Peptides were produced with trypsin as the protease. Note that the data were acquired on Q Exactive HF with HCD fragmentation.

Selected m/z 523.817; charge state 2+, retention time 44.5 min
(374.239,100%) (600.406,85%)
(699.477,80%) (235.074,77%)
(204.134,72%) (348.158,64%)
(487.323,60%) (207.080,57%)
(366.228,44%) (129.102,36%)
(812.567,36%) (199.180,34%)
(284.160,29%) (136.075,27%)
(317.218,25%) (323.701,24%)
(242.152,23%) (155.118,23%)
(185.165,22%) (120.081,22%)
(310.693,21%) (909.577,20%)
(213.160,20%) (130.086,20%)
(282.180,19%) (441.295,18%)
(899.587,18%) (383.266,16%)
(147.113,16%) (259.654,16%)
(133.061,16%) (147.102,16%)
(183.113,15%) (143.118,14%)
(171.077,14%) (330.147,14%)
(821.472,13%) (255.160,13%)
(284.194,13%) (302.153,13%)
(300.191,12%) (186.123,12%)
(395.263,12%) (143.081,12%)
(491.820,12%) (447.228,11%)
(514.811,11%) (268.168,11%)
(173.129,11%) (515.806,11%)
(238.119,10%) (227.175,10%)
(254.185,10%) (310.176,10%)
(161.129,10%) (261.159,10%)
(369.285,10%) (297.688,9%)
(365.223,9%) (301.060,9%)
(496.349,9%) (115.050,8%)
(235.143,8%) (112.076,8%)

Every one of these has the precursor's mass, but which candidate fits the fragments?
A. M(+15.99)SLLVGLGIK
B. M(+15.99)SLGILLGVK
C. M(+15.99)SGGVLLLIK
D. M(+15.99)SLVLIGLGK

D.

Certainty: confident
Fragment annotation: y(1)-H2O 129.102, y(1)-NH3 130.086, y(1) 147.113, b(2)-CH4SO 171.077, internal-LV-CO 185.165, y(2)-H2O 186.123, internal-LI-CO 199.180, y(2) 204.134, a(2) 207.080, internal-LV 213.160, internal-LI 227.175, b(2) 235.074, b(3)-CH4SO 284.160, internal-LIG 284.194, y(3)-NH3 300.191, y(3) 317.218, b(3)-H2O 330.147, b(3) 348.158, y(4) 374.239, internal-VLIG 383.266, y(9)-H2O^2 441.295, b(4) 447.228, y(5) 487.323, parent-CH4SO^2 491.820, parent-H2O^2 514.811, y(6) 600.406, y(7) 699.477, y(8) 812.567, y(9) 899.587